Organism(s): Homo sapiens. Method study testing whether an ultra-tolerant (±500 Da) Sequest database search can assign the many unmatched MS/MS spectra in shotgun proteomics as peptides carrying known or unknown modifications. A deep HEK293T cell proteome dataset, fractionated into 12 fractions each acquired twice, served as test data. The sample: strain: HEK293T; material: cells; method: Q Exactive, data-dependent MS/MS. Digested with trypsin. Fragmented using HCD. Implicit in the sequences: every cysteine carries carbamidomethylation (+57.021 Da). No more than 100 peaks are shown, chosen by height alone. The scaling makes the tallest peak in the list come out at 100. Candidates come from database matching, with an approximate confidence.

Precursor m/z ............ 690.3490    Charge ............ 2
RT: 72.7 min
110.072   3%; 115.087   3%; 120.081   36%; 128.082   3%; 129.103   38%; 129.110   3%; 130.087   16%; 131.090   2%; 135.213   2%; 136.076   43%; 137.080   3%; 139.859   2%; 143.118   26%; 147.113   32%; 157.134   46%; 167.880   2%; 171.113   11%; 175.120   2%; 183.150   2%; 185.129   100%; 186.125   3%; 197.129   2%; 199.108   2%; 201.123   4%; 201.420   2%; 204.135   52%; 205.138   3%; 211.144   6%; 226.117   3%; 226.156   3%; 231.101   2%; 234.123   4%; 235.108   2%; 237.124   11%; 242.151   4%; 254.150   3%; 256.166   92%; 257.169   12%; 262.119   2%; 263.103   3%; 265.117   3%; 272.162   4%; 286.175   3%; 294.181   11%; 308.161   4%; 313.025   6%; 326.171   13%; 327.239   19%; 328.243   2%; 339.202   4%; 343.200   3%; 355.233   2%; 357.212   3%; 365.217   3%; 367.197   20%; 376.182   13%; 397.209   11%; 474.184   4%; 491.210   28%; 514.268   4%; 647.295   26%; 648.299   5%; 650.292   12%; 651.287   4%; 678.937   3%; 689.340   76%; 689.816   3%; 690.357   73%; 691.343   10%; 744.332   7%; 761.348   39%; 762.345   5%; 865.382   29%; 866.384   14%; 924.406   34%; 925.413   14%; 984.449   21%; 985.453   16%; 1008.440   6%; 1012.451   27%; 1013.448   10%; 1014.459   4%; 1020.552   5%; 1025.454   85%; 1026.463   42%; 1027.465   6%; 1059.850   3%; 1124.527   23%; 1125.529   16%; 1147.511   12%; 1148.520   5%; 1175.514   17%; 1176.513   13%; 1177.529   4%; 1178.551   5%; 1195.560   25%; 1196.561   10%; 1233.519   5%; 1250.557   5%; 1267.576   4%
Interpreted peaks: b2 (185.129), b3 (256.166), y9 (1025.454), a2 (157.134), imm Y (136.076), y9 M+1 (1026.463), y7 (761.348), y1-H2O (129.103), y8 (924.406), y1 (147.113), y4 (491.210), y6 (647.295), int(AV-CO) (143.118), y11 (1195.560), y10 (1124.527), a4 (327.239), y10 M+1 (1125.529), y1-NH3 (130.087), y8 M+1 (925.413), y3 (376.182), b3 M+1 (257.169), int(AV) (171.113), int(TY-CO) (237.124), y11 M+1 (1196.561), y9 M+2 (1027.465), y6 M+1 (648.299), y7 M+1 (762.345), int(AVT) (272.162), int(AAV) (242.151), y4-NH3 (474.184), int(VT) (201.123), int(AVT-H2O) (254.150), int(AAVT) (343.200), imm Y M+1 (137.080), int(TY) (265.117), b4 (355.233), a4 M+1 (328.243), y1-NH3 M+1 (131.090)
Candidate sequences:
  LAAVTYNGVDNN[Deamidated]K - good, 95%
Modified residues: deamidation on N12
Share of listed intensity explained: 58%
From protein: Septin-7 (SEPTIN7, Q16181)